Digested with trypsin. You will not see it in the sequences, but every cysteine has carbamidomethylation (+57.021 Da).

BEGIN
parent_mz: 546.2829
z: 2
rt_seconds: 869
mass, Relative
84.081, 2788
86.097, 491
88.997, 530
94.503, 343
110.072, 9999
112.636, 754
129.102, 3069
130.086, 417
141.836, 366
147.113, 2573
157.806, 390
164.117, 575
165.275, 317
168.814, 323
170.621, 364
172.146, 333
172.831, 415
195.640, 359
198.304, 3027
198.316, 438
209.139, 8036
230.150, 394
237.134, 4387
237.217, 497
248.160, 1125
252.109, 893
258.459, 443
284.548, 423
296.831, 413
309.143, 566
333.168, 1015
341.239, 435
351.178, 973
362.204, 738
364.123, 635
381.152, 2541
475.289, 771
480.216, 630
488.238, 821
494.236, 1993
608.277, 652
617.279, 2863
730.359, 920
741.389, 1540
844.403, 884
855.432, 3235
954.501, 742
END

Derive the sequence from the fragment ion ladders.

Precursor at m/z 546.2829 and 2+, hence neutral mass 1090.551 Da.

y ions: C-terminus first, starting mass water plus a proton (19.018):
y1 147.113: +128.095 = K
y2 248.160: +101.047 = T
y3 362.204: +114.044 = N
y4 475.289: +113.085 = L/I
y6 741.389: +266.100 = a gap that fits E + H (order open)
y7 855.432: +114.043 = N
y8 954.501: +99.069 = V
Remaining mass between the last y ion and MH+: 137.06 = H

Stepping through the b ions from the N-terminus, beginning from a proton (1.007):
b2 237.134: +236.127 = a gap that fits H + V (order open)
b3 351.178: +114.044 = N
b4 488.238: +137.060 = H
b5 617.279: +129.041 = E
b6 730.359: +113.080 = L/I
b7 844.403: +114.044 = N
Going from the last b ion to the whole peptide (MH+ minus water): 229.14 = a gap that fits K + T (order open)

Record: peptide HVNHEINTK, matched; mass 1090.552 Da, calculated. The steps do not tell L from I, so the letters chosen there are not shown by the ladders.

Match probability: 99%
Peak assignments: 84.081 imm(K-NH3), 86.097 imm(L/I), 110.072 imm(H), 129.102 y1-H2O, 130.086 y1-NH3, 147.113 y1, 209.139 a2, 230.150 y2-H2O, 237.134 b2, 248.160 y2, 252.109 NH internal, 309.143 b5++, 333.168 b3-H2O, 351.178 b3, 362.204 y3, 381.152 NHE internal, 475.289 y4, 480.216 VNHE internal, 488.238 b4, 494.236 NHEI internal, 617.279 b5, 730.359 b6, 741.389 y6, 844.403 b7, 855.432 y7, 954.501 y8